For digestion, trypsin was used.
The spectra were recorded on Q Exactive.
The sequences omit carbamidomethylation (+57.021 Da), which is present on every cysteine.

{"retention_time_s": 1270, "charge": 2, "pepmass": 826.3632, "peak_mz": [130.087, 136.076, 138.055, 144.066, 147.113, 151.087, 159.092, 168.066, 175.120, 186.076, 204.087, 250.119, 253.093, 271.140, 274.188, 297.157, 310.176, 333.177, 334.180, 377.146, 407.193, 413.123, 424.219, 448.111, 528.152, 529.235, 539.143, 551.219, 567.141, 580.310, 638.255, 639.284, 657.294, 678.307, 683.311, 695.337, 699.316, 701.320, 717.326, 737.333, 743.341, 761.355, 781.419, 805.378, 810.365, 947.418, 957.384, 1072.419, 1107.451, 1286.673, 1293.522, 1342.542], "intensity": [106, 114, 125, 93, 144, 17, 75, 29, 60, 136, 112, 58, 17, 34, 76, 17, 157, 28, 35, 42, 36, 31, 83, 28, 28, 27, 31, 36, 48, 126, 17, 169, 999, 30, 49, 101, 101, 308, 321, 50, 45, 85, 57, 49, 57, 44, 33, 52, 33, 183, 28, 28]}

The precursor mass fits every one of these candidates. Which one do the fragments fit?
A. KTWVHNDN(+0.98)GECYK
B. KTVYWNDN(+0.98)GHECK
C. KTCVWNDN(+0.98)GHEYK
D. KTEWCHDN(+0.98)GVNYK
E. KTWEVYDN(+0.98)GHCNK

Option D: KTEWCHDN(+0.98)GVNYK. Matched ions (b and y): 3 for A, 1 for B, 3 for C, 12 for D and 2 for E.

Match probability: 0.99
Labelled peaks:
| m/z | ion |
|---|---|
| 130.087 | y1-17 |
| 136.076 | immonium Y |
| 147.113 | y1 |
| 159.092 | immonium W |
| 271.140 | int. GVN |
| 310.176 | y2 |
| 407.193 | y3-17 |
| 413.123 | int. CHD |
| 424.219 | y3 |
| 528.152 | int. CHDN(+0.98) |
| 580.310 | y5 |
| 678.307 | y6-17 |
| 695.337 | y6 |
| 810.365 | y7 |
| 947.418 | y8 |
| 957.384 | b7 |
| 1072.419 | b8 |
| 1107.451 | y9 |
| 1293.522 | y10 |
| 1342.542 | b11 |